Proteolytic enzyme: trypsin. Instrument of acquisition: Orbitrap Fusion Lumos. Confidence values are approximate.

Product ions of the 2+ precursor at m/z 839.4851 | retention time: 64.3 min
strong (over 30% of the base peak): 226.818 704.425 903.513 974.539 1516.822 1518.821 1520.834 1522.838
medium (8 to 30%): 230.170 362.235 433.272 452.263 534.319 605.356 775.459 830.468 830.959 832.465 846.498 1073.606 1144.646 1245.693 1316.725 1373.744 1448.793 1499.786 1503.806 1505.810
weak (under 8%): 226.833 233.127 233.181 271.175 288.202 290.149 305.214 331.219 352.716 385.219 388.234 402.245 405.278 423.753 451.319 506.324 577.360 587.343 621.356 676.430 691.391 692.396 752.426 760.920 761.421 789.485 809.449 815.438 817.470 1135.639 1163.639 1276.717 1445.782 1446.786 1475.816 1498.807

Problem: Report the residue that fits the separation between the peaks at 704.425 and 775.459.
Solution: Observed difference: 71.034. Matching residue: alanine (A). Residue mass: 71.037.

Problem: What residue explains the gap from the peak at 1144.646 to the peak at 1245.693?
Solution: Observed 101.047, residue mass 101.048, matched to threonine (T).

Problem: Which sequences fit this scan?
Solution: [TMTpro]-GATAVAAGPYINIR [0.99]

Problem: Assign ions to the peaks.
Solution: y2-NH3 = 271.18, y2 = 288.20, whole tag = 305.21, b1 = 362.24, y3-NH3 = 385.22, y3 = 402.25, a2 = 405.28, b2 = 433.27, a3 = 506.32, b3 = 534.32, a4 = 577.36, b4-H2O = 587.34, b4 = 605.36, a5 = 676.43, b5 = 704.43, b6 = 775.46, y7-NH3 = 815.44, y7 = 832.47, b7 = 846.50, b8 = 903.51, y9 = 974.54, y10 = 1073.61, a10 = 1135.64, y11 = 1144.65, b10 = 1163.64, y12 = 1245.69, b11 = 1276.72, y13 = 1316.73, b12-NH3 = 1373.74

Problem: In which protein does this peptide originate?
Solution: Arginine--tRNA ligase (argS, Q6MLI2), residues 76 to 89.

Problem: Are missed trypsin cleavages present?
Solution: It has none.